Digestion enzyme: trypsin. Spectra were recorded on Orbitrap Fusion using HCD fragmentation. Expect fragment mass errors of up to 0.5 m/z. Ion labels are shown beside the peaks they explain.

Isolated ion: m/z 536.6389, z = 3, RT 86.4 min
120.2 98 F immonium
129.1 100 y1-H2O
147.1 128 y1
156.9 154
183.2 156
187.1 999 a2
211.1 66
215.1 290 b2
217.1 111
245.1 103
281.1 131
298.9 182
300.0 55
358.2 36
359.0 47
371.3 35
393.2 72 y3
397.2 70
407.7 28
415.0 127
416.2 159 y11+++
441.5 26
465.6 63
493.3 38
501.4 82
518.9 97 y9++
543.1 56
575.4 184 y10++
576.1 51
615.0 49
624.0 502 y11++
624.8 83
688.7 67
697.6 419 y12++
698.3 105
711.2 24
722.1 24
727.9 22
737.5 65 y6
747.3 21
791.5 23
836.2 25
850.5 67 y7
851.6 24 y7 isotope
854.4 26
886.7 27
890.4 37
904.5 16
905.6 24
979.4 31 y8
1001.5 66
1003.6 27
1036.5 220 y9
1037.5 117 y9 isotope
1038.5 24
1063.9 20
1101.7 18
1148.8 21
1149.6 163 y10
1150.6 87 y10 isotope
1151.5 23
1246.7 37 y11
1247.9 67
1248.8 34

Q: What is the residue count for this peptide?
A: Length: 14 residues.

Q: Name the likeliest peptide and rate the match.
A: TIFPLGELTKDFVK
Estimated confidence: firm